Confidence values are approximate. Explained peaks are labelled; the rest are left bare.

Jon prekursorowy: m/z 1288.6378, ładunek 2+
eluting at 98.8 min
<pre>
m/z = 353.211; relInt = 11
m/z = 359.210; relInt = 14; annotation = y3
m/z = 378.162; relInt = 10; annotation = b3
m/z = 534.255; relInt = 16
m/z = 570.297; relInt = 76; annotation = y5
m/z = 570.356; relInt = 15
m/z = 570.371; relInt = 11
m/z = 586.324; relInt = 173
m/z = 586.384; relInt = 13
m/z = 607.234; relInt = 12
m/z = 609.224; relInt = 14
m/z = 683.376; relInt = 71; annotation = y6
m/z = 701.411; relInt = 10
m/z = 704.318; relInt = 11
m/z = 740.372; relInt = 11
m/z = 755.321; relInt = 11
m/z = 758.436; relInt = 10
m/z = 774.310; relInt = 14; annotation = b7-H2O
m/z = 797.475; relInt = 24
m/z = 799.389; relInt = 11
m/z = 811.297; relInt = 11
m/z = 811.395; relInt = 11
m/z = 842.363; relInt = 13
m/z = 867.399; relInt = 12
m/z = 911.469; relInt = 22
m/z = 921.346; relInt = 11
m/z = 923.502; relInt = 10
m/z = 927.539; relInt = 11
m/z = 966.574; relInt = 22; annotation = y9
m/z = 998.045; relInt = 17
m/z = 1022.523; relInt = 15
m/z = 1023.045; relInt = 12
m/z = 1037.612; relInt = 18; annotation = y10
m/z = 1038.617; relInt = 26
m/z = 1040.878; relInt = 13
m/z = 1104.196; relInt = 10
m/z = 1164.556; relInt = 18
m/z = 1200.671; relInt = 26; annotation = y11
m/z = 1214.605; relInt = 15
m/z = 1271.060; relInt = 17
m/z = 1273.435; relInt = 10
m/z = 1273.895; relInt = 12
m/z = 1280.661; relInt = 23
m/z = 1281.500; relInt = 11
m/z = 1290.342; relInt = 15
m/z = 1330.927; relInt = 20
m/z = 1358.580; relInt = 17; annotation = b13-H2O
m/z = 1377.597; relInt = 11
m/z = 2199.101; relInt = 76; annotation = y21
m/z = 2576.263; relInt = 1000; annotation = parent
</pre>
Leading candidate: TFEPDAMEVDAAVYALGLLPNPSR 90%
Modified residues: none
Molecular formula: C115H178N28O37S
Theoretical neutral mass: 2575.2628 Da
Error: -0.7 ppm
Share of listed intensity explained: 66%
Backbone bonds with an ion: 7 of 23
Protein match: Pumilio homolog 2-like (LOC115175039, A0A674EF59)
Position in protein: 335-358
Measured neutral mass: 2575.261 Da
Order taken from the database: T1-E3, P4-V13, L16-L18, P20-N21, P22-R24

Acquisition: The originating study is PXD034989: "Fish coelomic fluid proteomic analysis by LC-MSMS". Enzymatic digestion was performed using trypsin. The instrument used was timsTOF Pro.